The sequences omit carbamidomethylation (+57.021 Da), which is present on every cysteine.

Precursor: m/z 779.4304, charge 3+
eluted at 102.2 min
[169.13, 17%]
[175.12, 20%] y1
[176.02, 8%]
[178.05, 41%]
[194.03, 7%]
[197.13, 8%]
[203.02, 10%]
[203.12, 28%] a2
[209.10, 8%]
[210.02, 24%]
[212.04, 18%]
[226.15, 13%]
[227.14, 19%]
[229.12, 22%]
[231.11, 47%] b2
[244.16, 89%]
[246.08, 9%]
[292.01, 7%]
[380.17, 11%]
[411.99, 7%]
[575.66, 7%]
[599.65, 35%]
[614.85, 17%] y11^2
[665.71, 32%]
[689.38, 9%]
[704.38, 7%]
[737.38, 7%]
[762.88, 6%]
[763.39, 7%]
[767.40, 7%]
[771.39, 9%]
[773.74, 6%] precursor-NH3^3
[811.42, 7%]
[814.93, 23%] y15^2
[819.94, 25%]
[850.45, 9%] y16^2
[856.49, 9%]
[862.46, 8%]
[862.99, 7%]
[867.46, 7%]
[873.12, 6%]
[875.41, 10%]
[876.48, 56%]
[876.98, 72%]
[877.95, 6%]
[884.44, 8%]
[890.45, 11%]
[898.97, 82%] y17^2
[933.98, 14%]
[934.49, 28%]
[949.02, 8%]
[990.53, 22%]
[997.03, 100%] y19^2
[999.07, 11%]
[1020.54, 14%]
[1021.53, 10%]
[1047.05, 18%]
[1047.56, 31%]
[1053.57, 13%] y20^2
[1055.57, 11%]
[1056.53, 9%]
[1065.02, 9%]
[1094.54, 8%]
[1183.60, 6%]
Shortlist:
- VMIPVPAGVEDGQTVRMPVGKR | 90%
Modifications: none; Elemental formula: C101H174N30O29S2; Share of listed intensity explained: 28%; Residues whose order the peaks leave open: V1-M2, P4-V5, G8-D11, G12-K21

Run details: The study covers Homo sapiens and Mus musculus. The digest was prepared with trypsin. For these measurements the instrument was Q Exactive.